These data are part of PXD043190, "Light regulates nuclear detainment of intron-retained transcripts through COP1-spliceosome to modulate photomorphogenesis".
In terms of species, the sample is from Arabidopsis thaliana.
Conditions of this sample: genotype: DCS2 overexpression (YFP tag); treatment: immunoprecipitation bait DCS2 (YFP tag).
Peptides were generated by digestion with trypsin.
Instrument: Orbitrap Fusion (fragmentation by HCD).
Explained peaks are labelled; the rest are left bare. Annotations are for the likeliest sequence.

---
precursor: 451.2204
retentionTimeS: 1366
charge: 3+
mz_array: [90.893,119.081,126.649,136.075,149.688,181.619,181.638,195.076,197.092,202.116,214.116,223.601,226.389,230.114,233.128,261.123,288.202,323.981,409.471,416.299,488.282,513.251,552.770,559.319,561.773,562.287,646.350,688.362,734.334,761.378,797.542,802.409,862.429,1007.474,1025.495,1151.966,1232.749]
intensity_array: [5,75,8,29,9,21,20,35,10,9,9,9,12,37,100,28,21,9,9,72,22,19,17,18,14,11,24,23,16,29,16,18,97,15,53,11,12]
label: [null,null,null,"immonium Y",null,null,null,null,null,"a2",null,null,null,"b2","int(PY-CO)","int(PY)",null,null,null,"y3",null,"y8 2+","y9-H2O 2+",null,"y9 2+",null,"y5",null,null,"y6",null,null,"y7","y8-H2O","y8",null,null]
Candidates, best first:
- TQPYTDDDIRK - 0.99
PTMs: none; Formula: C57H90N16O22; Calculated mass: 1350.6416 Da; Error: -1.6 ppm; Matched intensity: 58%; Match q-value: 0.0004; Specificity: one end was not made by the enzyme; Residues whose order the peaks leave open: T1-Q2, I9-K11